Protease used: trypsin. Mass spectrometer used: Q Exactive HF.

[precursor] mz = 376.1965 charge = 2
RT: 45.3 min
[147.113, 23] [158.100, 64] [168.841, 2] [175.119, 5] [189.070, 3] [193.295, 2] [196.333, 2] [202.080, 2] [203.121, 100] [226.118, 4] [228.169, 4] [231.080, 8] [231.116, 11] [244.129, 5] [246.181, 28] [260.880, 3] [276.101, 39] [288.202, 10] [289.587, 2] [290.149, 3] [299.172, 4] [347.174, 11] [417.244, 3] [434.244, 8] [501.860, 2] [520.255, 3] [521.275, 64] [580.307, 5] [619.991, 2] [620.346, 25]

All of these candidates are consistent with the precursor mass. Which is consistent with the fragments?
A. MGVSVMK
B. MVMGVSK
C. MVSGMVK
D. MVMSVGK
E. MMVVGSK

Result: C, MVSGMVK. Series b and y, matched ions: 3 for A, 4 for B, 6 for C, 4 for D and 2 for E.

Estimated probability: 99%
Peak identities: 147.113 [y1] | 246.181 [y2] | 434.244 [y4] | 521.275 [y5] | 620.346 [y6] | 231.116 [b2] | 228.169 [y2-H2O] | 203.121 [a2] | 189.070 [internal GM] | 226.118 [internal VSG-H2O] | 244.129 [internal VSG] | 276.101 [internal SGM]